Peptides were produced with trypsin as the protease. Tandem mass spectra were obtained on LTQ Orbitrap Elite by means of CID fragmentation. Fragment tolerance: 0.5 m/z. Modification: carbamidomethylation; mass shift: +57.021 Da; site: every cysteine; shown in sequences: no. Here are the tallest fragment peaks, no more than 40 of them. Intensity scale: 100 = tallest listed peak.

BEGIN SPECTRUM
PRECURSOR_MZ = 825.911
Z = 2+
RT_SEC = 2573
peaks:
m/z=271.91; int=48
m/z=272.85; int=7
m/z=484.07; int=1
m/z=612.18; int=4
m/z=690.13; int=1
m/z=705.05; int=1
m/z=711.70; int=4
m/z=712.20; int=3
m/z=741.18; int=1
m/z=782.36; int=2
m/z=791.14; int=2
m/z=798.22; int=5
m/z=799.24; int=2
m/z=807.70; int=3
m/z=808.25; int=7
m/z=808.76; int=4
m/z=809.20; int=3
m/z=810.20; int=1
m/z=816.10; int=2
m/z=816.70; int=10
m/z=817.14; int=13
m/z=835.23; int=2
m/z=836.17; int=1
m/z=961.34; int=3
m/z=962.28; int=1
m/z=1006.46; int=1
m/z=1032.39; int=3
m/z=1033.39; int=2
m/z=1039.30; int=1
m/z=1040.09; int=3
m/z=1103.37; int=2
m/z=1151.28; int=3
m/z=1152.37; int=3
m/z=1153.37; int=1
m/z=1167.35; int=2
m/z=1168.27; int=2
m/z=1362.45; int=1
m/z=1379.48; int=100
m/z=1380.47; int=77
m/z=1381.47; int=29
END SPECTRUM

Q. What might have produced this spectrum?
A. LDATFAAYGEKPDPR
Confidence in the match: firm, 99%

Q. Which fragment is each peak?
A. 1379.48: b13, 1380.47: b13 13C, 271.91: a3 or y2, 816.70: p-H2O 2+, 798.22: y7, 612.18: y5, 711.70: y13 2+, 1032.39: y9, 961.34: y8, 799.24: y7 13C, 1167.35: b11, 1033.39: y9 13C, 1103.37: y10, 835.23: b8-H2O, 1168.27: b11 13C, 962.28: y8 13C, 484.07: y4, 1039.30: b10, 1362.45: b13-NH3, 836.17: b8-H2O 13C

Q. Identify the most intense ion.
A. The ion b13 accounts for m/z 1379.48: the first 13 residues (LDATFAAYGEKPD), charge 1+.

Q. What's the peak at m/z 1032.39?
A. The signal at m/z 1032.39 corresponds to y9, namely the last 9 residues (AYGEKPDPR), charge 1+.